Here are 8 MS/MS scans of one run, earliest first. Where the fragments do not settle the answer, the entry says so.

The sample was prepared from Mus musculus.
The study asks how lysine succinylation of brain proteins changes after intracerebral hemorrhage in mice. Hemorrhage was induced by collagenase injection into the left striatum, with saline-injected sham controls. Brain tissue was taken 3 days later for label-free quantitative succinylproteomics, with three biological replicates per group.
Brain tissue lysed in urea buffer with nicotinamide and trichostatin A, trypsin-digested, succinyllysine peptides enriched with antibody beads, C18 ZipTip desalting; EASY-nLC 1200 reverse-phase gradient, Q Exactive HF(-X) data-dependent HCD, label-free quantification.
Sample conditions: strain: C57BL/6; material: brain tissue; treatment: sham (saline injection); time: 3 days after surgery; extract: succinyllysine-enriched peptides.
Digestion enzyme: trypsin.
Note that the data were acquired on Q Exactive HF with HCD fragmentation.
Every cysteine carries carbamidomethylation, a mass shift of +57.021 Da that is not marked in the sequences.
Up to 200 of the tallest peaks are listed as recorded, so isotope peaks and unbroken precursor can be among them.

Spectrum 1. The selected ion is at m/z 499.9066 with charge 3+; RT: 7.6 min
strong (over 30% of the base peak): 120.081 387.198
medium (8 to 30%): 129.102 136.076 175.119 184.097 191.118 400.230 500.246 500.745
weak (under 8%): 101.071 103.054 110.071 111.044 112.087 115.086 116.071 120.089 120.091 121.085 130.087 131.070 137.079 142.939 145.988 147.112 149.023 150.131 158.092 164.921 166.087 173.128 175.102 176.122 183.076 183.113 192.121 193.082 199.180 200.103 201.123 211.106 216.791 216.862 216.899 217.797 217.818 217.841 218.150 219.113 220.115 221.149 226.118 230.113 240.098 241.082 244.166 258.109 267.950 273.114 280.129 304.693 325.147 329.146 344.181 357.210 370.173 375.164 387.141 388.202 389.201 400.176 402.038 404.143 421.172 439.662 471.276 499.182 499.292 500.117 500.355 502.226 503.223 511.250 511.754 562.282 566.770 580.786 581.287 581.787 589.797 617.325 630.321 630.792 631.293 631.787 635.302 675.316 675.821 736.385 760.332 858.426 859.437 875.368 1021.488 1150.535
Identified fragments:
y1+	175.119
y3+	387.198
y4+	502.226
y5+	630.321
y6+	858.426
y7+	1021.488
y7++	511.250
y8+	1150.535
y10++	675.316
b2+	219.113
y1-NH3+	158.092
y3-NH3+	370.173
y8-H2O++	566.770
y9-H2O++	630.792
y9-NH3++	631.293
a2+	191.118
int AQ	200.103
int QE-CO	230.113
int QE-H2O	240.098
int QE	258.109
int AQE	329.146
int K[Succinyl]K	357.210
int QEY	421.172
int YK[Succinyl]KD	635.302
imm. Q	101.071
imm. R-NH3	112.087
imm. F	120.081
imm. Y	136.076
imm. F M+1	121.085
imm. Y M+1	137.079
y1+ M+1	176.122
a2+ M+1	192.121
b2+ M+1	220.115
y3+ M+1	388.202
y7++ M+1	511.754
y10++ M+1	675.821
Interpretation: FAQEYK[Succinyl]KDPDR selected as M+1 - 0.75

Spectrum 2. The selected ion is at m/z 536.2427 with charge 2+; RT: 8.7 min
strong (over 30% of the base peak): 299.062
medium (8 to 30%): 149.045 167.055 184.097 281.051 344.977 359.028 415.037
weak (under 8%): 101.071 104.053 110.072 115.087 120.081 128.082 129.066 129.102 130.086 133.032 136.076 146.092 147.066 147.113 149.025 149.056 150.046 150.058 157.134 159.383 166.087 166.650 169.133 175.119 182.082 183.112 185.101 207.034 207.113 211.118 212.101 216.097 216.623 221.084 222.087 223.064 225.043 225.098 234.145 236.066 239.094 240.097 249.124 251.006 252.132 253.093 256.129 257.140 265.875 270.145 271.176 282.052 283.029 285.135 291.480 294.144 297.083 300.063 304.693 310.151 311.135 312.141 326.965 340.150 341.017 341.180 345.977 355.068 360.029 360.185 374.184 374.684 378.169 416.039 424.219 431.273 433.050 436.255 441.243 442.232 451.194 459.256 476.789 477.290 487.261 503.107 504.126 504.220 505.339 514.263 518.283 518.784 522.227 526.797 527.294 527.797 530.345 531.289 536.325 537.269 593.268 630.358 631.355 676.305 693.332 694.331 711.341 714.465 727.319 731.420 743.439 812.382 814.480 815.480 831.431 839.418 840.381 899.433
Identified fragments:
y1+	150.058
y2+	378.169
b2+	253.093
b4+	451.194
b5+	522.227
b6+	593.268
b5-H2O+	504.220
b7-H2O+	676.305
a2+	225.098
imm. M	104.053
imm. H	110.072
Interpretation: DHPTAATK[Succinyl]M - 0.40

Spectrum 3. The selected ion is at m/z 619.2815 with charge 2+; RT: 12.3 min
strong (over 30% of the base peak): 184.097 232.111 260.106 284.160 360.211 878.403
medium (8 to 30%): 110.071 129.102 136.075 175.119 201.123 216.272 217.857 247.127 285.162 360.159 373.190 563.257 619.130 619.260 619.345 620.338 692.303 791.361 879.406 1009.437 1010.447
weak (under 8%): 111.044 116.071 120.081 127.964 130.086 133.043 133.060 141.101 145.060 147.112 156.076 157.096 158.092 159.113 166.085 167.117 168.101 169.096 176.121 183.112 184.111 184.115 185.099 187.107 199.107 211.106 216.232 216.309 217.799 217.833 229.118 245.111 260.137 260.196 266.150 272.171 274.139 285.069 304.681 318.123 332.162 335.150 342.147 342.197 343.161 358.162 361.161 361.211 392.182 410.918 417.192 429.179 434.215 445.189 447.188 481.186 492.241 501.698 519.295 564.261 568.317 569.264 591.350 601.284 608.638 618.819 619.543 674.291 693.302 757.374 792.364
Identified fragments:
y1+	175.119
y2+	335.150
y3+	434.215
y4+	563.257
y5+	692.303
y6+	791.361
y7+	878.403
y8+	1009.437
b2+	360.159
b3+	447.188
y1-NH3+	158.092
y2-NH3+	318.123
y3-NH3+	417.192
y5-H2O+	674.291
b2-H2O+	342.147
b3-H2O+	429.179
a1+	201.123
a2+	332.162
int VEE	358.162
int SVEE	445.189
imm. C(cam)	133.043
y1+ M+1	176.121
b2+ M+1	361.161
y4+ M+1	564.261
y5+ M+1	693.302
y6+ M+1	792.364
y7+ M+1	879.406
y8+ M+1	1010.447
Interpretation: K[Succinyl]MSVEEVCR - 0.90

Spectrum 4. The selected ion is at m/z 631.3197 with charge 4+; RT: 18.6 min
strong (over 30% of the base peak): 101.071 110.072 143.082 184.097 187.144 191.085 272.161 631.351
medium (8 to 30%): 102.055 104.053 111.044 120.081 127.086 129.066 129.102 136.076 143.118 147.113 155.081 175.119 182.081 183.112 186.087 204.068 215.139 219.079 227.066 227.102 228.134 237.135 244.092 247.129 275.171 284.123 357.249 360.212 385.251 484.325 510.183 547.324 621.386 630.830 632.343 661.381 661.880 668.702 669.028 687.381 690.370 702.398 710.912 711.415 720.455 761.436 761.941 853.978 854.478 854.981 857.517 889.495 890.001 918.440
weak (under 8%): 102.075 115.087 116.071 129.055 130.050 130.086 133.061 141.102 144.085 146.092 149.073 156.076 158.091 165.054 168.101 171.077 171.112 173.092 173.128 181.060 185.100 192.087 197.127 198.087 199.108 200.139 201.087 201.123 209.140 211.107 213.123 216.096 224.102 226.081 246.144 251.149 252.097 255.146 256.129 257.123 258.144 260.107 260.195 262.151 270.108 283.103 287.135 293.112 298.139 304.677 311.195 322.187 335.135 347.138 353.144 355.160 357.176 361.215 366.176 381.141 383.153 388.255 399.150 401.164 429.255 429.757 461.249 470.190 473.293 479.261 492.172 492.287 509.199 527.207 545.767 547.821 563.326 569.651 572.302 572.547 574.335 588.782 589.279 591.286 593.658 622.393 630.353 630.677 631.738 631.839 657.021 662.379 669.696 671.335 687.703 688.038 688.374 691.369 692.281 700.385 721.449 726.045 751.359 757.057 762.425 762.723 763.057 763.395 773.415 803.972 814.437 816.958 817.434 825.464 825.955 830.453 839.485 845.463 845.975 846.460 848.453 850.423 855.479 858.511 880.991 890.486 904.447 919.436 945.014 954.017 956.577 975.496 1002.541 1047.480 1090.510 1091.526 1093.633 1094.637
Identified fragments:
y1+	175.119
y3+	385.251
y4+	484.325
y5+	621.386
y5++	311.195
y6+	720.455
y7+	857.517
y7++	429.255
y8+	956.577
y9+	1093.633
y9++	547.324
y10++	661.381
y11++	710.912
y12++	761.436
y13++	825.464
y14++	853.978
y14+++	569.651
y15++	889.495
y16++	954.017
y17++	1002.541
y17+++	668.702
y18+++	687.703
y19+++	726.045
b2+	219.079
b3+	347.138
y1-NH3+	158.091
y2-NH3+	255.146
y11-NH3++	702.398
y13-NH3++	816.958
y14-NH3++	845.463
y15-NH3++	880.991
y16-H2O++	945.014
a2+	191.085
int AGQ	257.123
int DGP	270.108
int GPE	284.123
int GQT	287.135
int PEA	298.139
int GPEA	355.160
int DGPE	399.150
imm. Q	101.071
imm. E	102.055
imm. M	104.053
imm. H	110.072
imm. Q M+1	102.075
a2+ M+1	192.087
y7++ M+1	429.757
y9++ M+1	547.821
y5+ M+1	622.393
y10++ M+1	661.880
y10++ M+2	662.379
y18+++ M+1	688.038
y18+++ M+2	688.374
y11++ M+1	711.415
y12++ M+1	761.941
y14++ M+1	854.478
y14++ M+2	854.981
y14++ M+3	855.479
y15++ M+1	890.001
y9+ M+1	1094.637
Interpretation: SMQDGPEAGQTVK[Succinyl]HVHVHVLPR - 0.90

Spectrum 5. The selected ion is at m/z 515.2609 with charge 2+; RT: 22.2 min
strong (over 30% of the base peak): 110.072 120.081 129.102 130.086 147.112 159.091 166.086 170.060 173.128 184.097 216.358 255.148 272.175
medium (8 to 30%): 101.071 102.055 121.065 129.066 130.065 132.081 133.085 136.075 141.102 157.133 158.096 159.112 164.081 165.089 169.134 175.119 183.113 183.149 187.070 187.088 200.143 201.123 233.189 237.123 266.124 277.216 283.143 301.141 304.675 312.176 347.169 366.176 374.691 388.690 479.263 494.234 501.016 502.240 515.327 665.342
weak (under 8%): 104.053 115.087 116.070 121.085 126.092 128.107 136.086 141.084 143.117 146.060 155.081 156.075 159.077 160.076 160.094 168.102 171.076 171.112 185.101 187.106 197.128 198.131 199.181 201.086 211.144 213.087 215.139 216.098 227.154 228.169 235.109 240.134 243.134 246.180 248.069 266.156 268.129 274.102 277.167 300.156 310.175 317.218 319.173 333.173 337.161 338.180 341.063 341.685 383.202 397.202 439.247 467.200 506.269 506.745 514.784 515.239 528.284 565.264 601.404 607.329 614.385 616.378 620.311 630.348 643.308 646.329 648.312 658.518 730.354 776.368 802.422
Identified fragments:
y1+	166.086
y2+	237.123
y4+	502.240
y5+	730.354
b3+	528.284
b4+	665.342
b4++	333.173
b5++	397.202
y3-H2O+	347.169
b4-NH3+	648.312
b5-NH3+	776.368
b5-NH3++	388.690
a2+	272.175
prec-NH3++	506.745
int HQA	337.161
int LK[Succinyl]H	479.263
int K[Succinyl]HQ	494.234
imm. Q	101.071
imm. H	110.072
imm. F	120.081
imm. W	159.091
imm. F M+1	121.085
imm. W M+1	160.094
Interpretation: WLK[Succinyl]HQAF - 0.55

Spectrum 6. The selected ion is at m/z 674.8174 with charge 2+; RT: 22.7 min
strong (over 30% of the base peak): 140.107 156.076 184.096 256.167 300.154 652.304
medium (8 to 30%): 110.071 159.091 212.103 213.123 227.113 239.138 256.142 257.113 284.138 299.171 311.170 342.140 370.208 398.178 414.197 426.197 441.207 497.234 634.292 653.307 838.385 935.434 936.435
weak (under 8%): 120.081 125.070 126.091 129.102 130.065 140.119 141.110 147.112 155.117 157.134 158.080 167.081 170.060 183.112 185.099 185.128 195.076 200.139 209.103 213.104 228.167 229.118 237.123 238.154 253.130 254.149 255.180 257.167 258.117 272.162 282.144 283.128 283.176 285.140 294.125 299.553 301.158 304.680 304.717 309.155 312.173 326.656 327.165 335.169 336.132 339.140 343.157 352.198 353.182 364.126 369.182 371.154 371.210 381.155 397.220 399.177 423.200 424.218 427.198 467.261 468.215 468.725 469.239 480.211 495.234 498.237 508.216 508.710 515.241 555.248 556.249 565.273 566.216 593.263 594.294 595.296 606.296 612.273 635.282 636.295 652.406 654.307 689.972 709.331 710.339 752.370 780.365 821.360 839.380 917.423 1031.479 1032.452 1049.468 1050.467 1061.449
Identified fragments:
y1+	156.076
y2+	227.113
y3+	342.140
y4+	441.207
y5+	555.248
y6+	652.304
y6++	326.656
y7+	838.385
y8+	935.434
y8++	468.215
y9+	1049.468
b2+	300.154
b3+	414.197
y2-H2O+	209.103
y4-H2O+	423.200
y6-H2O+	634.292
y6-NH3+	635.282
y7-NH3+	821.360
y8-H2O+	917.423
y9-NH3+	1032.452
b2-H2O+	282.144
b2-NH3+	283.128
a2+	272.162
int PNV	311.170
int NPW	398.178
int PNVD	426.197
int NPWP	495.234
int PNVDA	497.234
int PWPNVD	709.331
imm. H	110.071
imm. W	159.091
b2+ M+1	301.158
int PNV M+1	312.173
int PNVD M+1	427.198
int PNVDA M+1	498.237
y5+ M+1	556.249
y6+ M+1	653.307
y6+ M+2	654.307
int PWPNVD M+1	710.339
y7+ M+1	839.380
y8+ M+1	936.435
y9+ M+1	1050.467
Interpretation: AK[Succinyl]NPWPNVDAH - 0.90

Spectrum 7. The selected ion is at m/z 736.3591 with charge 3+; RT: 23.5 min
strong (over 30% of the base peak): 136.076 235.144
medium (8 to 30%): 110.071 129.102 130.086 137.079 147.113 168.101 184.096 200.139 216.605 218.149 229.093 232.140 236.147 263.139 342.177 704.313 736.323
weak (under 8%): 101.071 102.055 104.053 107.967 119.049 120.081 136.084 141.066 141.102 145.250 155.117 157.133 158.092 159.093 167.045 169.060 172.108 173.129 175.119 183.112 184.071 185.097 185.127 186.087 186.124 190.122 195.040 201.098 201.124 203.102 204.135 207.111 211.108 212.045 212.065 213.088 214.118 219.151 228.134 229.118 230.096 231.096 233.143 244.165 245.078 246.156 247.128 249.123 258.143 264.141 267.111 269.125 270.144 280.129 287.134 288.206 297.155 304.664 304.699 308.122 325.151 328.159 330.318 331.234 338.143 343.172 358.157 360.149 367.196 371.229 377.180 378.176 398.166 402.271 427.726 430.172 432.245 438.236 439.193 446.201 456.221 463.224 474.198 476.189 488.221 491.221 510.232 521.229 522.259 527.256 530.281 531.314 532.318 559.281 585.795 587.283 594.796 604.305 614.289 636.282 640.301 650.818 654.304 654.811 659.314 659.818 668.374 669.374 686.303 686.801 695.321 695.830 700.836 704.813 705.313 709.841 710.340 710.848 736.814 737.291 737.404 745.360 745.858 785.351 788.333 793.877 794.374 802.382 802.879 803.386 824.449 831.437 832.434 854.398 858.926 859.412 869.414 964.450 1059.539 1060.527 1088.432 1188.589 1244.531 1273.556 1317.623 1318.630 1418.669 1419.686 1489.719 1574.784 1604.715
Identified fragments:
y1+	147.113
y2+	218.149
y3+	331.234
y4+	402.271
y5+	531.314
y6+	668.374
y7+	831.437
y8+	1059.539
y8++	530.281
y9+	1188.589
y9++	594.796
y10+	1317.623
y10++	659.314
y11+	1418.669
y11++	709.841
y12+	1489.719
y12++	745.360
y13++	802.382
y14++	858.926
b2+	263.139
b3+	377.180
b4+	491.221
b5+	604.305
y1-H2O+	129.102
y1-NH3+	130.086
y2-H2O+	200.139
y2-NH3+	201.124
y9-H2O++	585.795
y11-H2O++	700.836
y13-NH3++	793.877
y16-NH3++	964.450
b3-NH3+	360.149
b4-NH3+	474.198
b5-NH3+	587.283
a2+	235.144
int AL-CO	157.133
int NA-CO	158.092
int AL	185.127
int NA	186.087
int VN-CO	186.124
int NN-CO	201.098
int TE-CO	203.102
int TE-H2O	213.088
int VN	214.118
int NL	228.134
int NN	229.093
int TE	231.096
int NAT-H2O	269.125
int NAT	287.134
int VNN	328.159
int HEA	338.143
int NNL	342.177
int EK[Succinyl]	358.157
int YHE	430.172
int NNLN	456.221
imm. E	102.055
imm. H	110.071
imm. Y	136.076
imm. Y M+1	137.079
y2+ M+1	219.151
int NN M+1	230.096
a2+ M+1	236.147
b2+ M+1	264.141
y5+ M+1	532.318
y10++ M+1	659.818
y6+ M+1	669.374
y11++ M+1	710.340
y12++ M+1	745.858
y13-NH3++ M+1	794.374
y13++ M+1	802.879
y13++ M+2	803.386
y7+ M+1	832.434
y10+ M+1	1318.630
Interpretation: YVNNLNATEEK[Succinyl]YHEALAK - 0.90

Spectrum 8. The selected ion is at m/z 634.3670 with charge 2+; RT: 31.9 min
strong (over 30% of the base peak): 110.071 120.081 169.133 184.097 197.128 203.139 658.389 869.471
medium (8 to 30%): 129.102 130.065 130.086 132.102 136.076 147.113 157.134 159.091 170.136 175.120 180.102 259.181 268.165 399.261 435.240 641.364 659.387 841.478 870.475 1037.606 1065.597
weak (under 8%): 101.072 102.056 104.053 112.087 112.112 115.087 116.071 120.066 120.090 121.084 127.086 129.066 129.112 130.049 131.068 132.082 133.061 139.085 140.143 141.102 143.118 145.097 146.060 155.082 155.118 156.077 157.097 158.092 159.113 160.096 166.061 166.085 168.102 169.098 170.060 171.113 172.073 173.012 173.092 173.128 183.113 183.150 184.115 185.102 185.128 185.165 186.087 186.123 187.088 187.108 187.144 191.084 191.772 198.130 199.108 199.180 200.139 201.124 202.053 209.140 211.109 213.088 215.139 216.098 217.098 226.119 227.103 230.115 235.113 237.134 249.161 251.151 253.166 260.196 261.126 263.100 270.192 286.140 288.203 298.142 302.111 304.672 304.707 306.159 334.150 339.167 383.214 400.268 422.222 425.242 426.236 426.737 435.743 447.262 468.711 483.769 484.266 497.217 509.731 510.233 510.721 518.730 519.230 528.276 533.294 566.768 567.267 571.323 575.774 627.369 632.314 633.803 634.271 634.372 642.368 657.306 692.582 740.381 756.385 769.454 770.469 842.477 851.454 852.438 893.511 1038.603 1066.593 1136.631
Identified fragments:
y1+	132.102
y2+	203.139
y4+	399.261
y5+	627.369
b2+	270.192
b4+	528.276
b5+	641.364
b6+	869.471
b6++	435.240
b7++	483.769
b8+	1065.597
b8++	533.294
b9+	1136.631
y2-H2O+	185.128
b2-NH3+	253.166
b6-H2O+	851.454
b6-NH3+	852.438
b6-H2O++	426.236
a6+	841.478
a8+	1037.606
int PVA	268.165
int K[Succinyl]PV	425.242
imm. E	102.056
imm. R-NH3	112.087
imm. R	129.112
y4+ M+1	400.268
b6-H2O++ M+1	426.737
b6++ M+1	435.743
b7++ M+1	484.266
b5+ M+1	642.368
a6+ M+1	842.477
b6+ M+1	870.475
a8+ M+1	1038.603
b8+ M+1	1066.593
Interpretation: LREELK[Succinyl]PVAL - 0.90